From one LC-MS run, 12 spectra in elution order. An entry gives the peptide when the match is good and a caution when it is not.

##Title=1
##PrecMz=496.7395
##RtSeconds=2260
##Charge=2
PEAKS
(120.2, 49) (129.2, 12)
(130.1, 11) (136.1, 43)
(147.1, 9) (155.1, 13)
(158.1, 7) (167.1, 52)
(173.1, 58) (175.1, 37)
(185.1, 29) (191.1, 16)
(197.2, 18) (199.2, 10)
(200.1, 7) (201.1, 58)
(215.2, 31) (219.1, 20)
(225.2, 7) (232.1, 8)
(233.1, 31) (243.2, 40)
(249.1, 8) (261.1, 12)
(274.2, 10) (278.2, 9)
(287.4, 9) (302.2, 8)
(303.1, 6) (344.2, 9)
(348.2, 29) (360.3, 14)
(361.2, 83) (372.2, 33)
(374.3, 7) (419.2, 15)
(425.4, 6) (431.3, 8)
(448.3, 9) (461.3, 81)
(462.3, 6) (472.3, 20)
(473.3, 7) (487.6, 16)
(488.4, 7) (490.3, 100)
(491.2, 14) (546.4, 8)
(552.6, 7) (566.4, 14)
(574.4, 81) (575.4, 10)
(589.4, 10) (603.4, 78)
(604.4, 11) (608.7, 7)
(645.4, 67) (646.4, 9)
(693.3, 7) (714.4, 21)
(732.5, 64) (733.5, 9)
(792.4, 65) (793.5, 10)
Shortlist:
1) EMELESVR [very high, 98%]
Calculated monoisotopic mass: 991.4644 Da
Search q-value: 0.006
Residues whose order the peaks leave open: E1-M2
What each peak is: 158.1 y1-NH3, 175.1 y1, 233.1 a2, 243.2 b2-H2O, 261.1 b2, 274.2 y2, 302.2 y5^2, 344.2 y3-NH3, 361.2 y3, 372.2 b3-H2O, 472.3 y4-H2O, 490.3 y4, 491.2 y4 iso1, 603.4 y5, 604.4 y5 iso1, 714.4 y6-H2O, 732.5 y6, 733.5 y6 iso1

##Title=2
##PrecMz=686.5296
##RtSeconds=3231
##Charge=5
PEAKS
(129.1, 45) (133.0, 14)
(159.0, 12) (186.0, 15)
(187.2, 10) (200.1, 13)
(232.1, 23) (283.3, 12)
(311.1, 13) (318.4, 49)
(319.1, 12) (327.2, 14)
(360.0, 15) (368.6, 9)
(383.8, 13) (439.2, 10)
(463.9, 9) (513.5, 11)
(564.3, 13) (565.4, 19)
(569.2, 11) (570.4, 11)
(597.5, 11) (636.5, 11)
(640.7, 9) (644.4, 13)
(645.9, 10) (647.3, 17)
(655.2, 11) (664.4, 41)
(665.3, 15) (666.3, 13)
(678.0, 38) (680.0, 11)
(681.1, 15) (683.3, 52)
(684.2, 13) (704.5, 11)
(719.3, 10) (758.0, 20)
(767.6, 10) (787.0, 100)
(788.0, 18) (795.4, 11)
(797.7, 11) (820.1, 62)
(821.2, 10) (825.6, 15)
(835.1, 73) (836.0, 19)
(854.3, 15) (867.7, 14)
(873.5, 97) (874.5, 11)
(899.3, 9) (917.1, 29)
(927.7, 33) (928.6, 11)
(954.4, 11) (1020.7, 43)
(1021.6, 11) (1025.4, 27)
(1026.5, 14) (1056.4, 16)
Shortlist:
1) QNKPGGVMC(cam)VSC(cam)AWGKPAKPHIAEFC(cam)ENGAK [very high, 99%]
Calculated monoisotopic mass: 3427.6046 Da
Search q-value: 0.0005
Residues whose order the peaks leave open: Q1-K3, P4-V7, C9-V10, S11-C12, P17-I22, A23-F25, C26-K31
What each peak is: 129.1 y1-H2O, 159.0 W immonium, 186.0 b3^2, 200.1 y2-H2O, 678.0 y6, 681.1 b7, 704.5 y19^3, 787.0 y21^3, 795.4 b8-NH3, 835.1 y15^2, 873.5 y23^3, 899.3 y16^2, 927.7 y17^2, 954.4 y8 or b9-H2O, 1020.7 y18^2, 1025.4 y9, 1026.5 y9 iso1, 1056.4 y19^2

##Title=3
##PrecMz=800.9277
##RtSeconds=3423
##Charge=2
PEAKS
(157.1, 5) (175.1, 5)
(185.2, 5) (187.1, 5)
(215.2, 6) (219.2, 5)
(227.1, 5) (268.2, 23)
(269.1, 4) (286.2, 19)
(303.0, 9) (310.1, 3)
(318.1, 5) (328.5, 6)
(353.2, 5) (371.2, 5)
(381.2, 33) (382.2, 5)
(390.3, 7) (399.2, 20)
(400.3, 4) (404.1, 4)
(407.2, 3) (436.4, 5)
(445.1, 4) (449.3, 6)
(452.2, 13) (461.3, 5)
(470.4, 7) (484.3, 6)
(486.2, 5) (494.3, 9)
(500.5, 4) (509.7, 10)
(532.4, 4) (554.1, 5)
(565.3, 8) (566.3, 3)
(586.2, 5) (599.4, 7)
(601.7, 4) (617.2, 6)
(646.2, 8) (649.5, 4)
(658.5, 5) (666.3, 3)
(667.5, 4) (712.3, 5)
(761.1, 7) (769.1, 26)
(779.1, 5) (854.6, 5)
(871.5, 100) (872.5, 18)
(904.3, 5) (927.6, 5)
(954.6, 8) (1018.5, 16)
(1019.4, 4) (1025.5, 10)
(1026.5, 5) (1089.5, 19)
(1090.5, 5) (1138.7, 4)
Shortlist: unassigned

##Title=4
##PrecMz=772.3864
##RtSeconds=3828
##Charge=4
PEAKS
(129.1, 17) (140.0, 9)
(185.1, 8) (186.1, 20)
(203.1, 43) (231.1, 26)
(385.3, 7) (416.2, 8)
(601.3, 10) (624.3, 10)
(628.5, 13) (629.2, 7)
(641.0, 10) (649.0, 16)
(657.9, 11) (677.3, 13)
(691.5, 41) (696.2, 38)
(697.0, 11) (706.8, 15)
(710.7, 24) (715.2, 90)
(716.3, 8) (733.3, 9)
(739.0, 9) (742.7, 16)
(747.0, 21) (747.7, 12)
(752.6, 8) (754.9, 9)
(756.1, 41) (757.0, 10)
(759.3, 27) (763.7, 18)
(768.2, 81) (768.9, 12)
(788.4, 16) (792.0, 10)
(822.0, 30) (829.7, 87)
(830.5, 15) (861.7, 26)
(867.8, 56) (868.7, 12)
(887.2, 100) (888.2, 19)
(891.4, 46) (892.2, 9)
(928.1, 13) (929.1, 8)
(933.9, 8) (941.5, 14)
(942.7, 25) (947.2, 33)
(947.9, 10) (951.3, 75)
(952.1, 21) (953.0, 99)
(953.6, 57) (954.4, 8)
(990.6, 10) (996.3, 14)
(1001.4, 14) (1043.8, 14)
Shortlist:
1) TEGQAHTFEGKQDFETARPLELSEIPR [very high, 99%]
Calculated monoisotopic mass: 3085.5105 Da
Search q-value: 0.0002
Residues whose order the peaks leave open: T1-E2, T7-E9, A17-E21, S23-E24, I25-R27
What each peak is: 203.1 a2, 231.1 b2, 385.3 y3, 416.2 b4, 601.3 y5, 624.3 b6, 641.0 y11^2, 657.9 b12^2, 677.3 y17^3, 691.5 y12^2, 696.2 y18^3, 715.2 b13^2, 756.1 y13^2, 768.2 precursor-H2O^4, 792.0 b21^3, 822.0 y21^3, 829.7 y14^2, 867.8 y22^3, 887.2 y15^2, 891.4 y23^3, 933.9 y24^3, 951.3 y16^2, 953.0 y25^3, 1001.4 b9, 1043.8 y18^2

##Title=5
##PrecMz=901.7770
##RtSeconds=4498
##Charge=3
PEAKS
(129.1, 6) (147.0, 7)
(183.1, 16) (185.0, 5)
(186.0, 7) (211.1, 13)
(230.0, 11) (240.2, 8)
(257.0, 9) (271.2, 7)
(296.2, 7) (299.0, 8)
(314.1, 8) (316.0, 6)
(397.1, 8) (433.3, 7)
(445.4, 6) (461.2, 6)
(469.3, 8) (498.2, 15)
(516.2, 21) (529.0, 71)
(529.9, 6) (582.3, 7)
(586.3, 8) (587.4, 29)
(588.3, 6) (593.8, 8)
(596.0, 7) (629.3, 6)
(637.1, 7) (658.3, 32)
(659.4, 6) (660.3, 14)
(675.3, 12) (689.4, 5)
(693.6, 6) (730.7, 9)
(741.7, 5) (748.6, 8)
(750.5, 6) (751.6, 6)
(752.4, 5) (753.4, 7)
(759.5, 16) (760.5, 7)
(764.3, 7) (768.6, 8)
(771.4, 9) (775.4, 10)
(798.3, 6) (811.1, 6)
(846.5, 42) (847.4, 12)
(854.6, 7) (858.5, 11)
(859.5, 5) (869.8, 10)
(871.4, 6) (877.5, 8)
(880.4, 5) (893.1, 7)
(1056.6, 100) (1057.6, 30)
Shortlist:
1) (pyro)-QTTSDAALTM(ox)TTQQGIPIADAQNSLK [high, 90%]
Calculated monoisotopic mass: 2702.3069 Da
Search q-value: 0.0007
Residues whose order the peaks leave open: Q1-T3, S4-D5, T9-Q13, Q14-I16, P17-I18, A21-Q22, N23-L25
What each peak is: 129.1 y1-H2O, 147.0 y1, 185.0 a2, 296.2 b3-H2O, 314.1 b3, 461.2 y4, 498.2 b5-H2O, 516.2 b5, 529.0 y10^2, 587.4 b6, 588.3 b6 iso1, 658.3 b7, 659.4 b7 iso1, 660.3 y6, 675.3 b13^2, 753.4 b8-H2O, 771.4 b8, 775.4 y7, 846.5 y8, 847.4 y8 iso1, 1056.6 y10, 1057.6 y10 iso1

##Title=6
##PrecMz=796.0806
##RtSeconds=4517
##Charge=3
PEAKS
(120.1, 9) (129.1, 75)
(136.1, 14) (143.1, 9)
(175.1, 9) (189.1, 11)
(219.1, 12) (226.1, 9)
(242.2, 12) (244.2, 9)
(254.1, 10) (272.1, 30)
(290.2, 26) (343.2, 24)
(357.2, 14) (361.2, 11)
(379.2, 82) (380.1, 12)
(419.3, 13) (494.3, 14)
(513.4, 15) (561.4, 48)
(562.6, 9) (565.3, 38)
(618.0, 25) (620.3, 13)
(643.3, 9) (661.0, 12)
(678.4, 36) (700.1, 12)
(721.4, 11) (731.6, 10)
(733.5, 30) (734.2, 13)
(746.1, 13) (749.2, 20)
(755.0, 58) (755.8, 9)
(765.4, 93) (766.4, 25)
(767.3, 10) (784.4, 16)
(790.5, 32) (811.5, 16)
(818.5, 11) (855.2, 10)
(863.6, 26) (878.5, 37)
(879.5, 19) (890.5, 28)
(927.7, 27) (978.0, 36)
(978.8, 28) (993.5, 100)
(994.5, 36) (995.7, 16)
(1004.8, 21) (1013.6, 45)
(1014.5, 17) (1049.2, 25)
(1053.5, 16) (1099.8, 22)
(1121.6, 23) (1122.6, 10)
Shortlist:
1) STTAATKNDYVIKDISLADFGR [very high, 99%]
Calculated monoisotopic mass: 2385.2176 Da
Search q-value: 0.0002
Residues whose order the peaks leave open: S1-T2, N8-D9, F20-G21
What each peak is: 120.1 F immonium, 136.1 Y immonium, 175.1 y1, 189.1 b2, 272.1 b3-H2O, 290.2 b3, 343.2 b4-H2O, 361.2 b4, 379.2 y3, 380.1 y3 iso1, 494.3 y4, 561.4 y10^2, 565.3 y5, 618.0 y11^2, 678.4 y6, 700.1 y19^3, 733.5 y20^3, 746.1 b14-H2O^2, 749.2 y13^2, 755.0 b14^2, 765.4 y7, 766.4 y7 iso1, 790.5 precursor-H2O^3, 811.5 b15^2, 855.2 b16^2, 863.6 y15^2, 878.5 y8, 879.5 y8 iso1, 890.5 b9, 927.7 y16^2, 978.0 y17^2, 993.5 y9, 994.5 y9 iso1, 1004.8 b19^2 or y18-H2O^2, 1013.6 y18^2, 1049.2 y19^2, 1053.5 b10, 1099.8 y20^2, 1121.6 y10, 1122.6 y10 iso1

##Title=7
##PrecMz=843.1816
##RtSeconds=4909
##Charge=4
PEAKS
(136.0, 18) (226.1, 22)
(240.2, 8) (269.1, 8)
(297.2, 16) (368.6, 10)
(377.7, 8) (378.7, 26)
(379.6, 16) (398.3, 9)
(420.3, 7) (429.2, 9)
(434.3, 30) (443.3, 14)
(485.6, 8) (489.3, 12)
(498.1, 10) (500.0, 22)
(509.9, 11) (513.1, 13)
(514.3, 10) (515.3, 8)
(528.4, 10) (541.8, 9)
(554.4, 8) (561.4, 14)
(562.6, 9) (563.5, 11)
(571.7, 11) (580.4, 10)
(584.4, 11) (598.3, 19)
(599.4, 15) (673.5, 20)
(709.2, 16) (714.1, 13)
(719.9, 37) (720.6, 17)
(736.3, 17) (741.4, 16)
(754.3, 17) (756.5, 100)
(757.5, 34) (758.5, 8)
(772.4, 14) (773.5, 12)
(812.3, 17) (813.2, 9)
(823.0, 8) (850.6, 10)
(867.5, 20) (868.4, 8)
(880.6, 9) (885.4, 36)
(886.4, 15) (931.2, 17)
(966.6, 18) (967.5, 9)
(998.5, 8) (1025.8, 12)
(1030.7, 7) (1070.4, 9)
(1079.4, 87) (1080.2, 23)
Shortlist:
1) MHETVSSLLGSAPQATDVEAPTEYVPAVSVRK [very high, 99%]
Calculated monoisotopic mass: 3368.6922 Da
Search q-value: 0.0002
Residues whose order the peaks leave open: M1-H2, T4-V5, S11-A12, V18-E19, P21-E23, Y24-V25, P26-V28, S29-K32
What each peak is: 136.0 Y immonium, 269.1 b2, 398.3 b3, 443.3 b8^2, 489.3 y4, 500.0 b9^2, 509.9 y9^2, 528.4 b10^2, 598.3 b5, 673.5 y12^2, 709.2 y13^2, 719.9 b14^2 or y20^3, 754.3 b7-H2O, 756.5 y7, 757.5 y7 iso1, 772.4 b7, 823.0 y15^2, 880.6 y16^2, 885.4 b8, 886.4 b8 iso1, 931.2 y17^2, 966.6 y18^2, 998.5 b9, 1030.7 y19^2, 1079.4 y20^2

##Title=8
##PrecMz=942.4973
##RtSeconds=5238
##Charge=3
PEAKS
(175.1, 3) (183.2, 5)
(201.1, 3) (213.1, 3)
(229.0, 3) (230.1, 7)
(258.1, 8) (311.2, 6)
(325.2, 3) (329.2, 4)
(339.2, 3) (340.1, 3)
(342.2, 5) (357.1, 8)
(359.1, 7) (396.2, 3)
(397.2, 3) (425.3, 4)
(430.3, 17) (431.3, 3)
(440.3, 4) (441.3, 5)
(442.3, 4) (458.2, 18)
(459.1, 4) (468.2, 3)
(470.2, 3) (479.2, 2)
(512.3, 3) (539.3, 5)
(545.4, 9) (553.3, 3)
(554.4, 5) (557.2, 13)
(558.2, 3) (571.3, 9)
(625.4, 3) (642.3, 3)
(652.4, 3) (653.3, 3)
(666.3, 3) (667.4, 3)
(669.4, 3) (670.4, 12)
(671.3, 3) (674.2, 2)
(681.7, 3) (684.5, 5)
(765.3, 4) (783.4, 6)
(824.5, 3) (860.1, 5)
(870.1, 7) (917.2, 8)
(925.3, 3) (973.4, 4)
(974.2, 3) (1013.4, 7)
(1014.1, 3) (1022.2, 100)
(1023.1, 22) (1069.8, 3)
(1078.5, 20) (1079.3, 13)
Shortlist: no confident match

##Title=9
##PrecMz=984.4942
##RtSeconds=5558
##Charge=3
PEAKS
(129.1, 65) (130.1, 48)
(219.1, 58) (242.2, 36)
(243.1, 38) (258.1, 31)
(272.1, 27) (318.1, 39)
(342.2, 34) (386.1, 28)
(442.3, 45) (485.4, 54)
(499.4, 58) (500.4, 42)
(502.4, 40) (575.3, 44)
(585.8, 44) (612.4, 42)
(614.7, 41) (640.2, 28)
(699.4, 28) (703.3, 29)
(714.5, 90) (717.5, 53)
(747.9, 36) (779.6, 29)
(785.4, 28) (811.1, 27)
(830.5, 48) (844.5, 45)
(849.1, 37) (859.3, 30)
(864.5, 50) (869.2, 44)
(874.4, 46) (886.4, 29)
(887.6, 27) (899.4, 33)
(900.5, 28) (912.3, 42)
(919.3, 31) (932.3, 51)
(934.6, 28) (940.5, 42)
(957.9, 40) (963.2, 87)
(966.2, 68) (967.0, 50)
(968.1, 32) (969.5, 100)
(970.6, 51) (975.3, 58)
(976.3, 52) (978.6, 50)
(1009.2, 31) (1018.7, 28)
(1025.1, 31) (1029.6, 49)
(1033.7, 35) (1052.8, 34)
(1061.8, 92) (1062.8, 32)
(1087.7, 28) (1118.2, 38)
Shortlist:
1) SMLKDAALSFSGNM(ox)AALGHTFAPDEILK [high, 90%]
Calculated monoisotopic mass: 2950.4569 Da
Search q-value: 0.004
Residues whose order the peaks leave open: S1-M2, L3-D5, S9-H19, T20-F21, P23-D24, E25-K28
What each peak is: 129.1 y1-H2O, 219.1 b2, 442.3 b4-H2O, 502.4 y4, 575.3 b5, 699.4 b7-H2O, 714.5 y6, 717.5 b7, 785.4 y7, 830.5 b8, 978.6 precursor-H2O^3, 1033.7 y9, 1061.8 y20^2, 1118.2 y21^2

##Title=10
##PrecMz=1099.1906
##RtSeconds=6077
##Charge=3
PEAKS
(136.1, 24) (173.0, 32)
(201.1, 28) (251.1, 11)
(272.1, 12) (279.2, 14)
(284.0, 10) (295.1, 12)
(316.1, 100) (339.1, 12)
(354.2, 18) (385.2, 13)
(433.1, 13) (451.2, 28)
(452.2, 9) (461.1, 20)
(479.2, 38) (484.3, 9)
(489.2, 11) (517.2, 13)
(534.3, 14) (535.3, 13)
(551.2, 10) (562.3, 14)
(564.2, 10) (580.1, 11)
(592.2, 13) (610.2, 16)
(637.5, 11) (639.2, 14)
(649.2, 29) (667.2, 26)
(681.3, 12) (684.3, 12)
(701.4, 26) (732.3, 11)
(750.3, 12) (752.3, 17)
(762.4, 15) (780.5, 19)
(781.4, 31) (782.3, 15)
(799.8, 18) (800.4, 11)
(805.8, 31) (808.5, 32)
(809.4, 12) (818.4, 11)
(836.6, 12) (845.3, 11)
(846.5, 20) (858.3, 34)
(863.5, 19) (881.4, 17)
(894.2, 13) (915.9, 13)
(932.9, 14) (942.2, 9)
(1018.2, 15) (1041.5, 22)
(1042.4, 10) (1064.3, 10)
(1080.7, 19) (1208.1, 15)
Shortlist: no peptide assigned

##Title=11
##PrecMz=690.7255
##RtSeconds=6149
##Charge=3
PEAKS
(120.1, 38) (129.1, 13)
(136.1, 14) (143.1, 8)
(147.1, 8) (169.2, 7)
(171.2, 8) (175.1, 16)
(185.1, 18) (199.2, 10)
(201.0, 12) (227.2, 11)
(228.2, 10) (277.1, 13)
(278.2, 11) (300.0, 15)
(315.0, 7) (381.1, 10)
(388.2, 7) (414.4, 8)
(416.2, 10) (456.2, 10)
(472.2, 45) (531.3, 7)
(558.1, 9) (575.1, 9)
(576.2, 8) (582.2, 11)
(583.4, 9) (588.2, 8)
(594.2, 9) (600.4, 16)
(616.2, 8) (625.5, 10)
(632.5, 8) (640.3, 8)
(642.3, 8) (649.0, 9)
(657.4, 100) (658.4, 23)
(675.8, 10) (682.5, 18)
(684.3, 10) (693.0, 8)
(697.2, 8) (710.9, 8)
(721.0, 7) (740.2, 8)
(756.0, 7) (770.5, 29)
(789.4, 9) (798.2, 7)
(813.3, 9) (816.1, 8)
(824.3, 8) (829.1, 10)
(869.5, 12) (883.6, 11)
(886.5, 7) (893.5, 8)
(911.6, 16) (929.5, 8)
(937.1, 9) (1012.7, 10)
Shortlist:
1) VKGIEDLGVFEILGQPTVR [very high, 99%]
Calculated monoisotopic mass: 2069.1521 Da
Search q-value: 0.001
Residues whose order the peaks leave open: V1-G3, I4-D6, L7-V9, P16-V18
What each peak is: 120.1 F immonium, 143.1 b3^2, 175.1 y1, 456.2 b9^2, 472.2 y4, 600.4 y5, 640.3 y6-NH3, 642.3 b6, 657.4 y6, 770.5 y7, 883.6 y8, 893.5 y16^2 or b9-H2O, 911.6 b9, 1012.7 y9

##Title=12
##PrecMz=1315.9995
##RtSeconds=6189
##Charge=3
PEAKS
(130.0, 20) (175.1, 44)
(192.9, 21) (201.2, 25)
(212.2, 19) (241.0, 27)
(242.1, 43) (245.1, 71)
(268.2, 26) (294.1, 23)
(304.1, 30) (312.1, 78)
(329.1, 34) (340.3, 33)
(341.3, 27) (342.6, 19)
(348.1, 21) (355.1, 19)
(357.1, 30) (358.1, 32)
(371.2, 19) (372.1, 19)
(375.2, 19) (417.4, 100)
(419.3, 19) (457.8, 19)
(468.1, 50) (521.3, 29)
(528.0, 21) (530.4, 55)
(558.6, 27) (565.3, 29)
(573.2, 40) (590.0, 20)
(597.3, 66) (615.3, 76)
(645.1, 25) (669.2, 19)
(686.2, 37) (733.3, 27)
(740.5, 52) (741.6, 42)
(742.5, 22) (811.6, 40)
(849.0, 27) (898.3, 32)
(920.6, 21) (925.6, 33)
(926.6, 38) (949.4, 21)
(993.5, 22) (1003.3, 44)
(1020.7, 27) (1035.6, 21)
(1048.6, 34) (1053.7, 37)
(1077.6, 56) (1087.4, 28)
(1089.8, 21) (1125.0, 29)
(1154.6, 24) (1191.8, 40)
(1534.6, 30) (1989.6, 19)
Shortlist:
1) EDIQEAYAGDIVALAGLKDTTTGDTLC(cam)AQNAPIILER [high, 90%]
Calculated monoisotopic mass: 3944.9677 Da
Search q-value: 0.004
Residues whose order the peaks leave open: E1-D2, Y7-A28, P32-I33
What each peak is: 175.1 y1, 245.1 b2, 304.1 y2, 340.3 b3-H2O, 358.1 b3, 371.2 y6^2, 417.4 y3, 530.4 y4, 597.3 b5-H2O, 615.3 b5, 669.2 b6-NH3, 686.2 b6, 740.5 y6, 811.6 y7, 920.6 b8 or b18-H2O^2, 925.6 y8, 949.4 a9, 1035.6 y9-H2O, 1053.7 y9, 1154.6 y33^3

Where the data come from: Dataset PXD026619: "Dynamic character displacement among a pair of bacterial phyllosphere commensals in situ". The study's record names Rhizobium sp. Leaf68 and Sphingomonas sp. Leaf257. Protein cleavage by trypsin. MS2 spectra: HCD, acquired on Orbitrap Fusion. Fragments were measured at unit resolution, so match them within 0.5 m/z.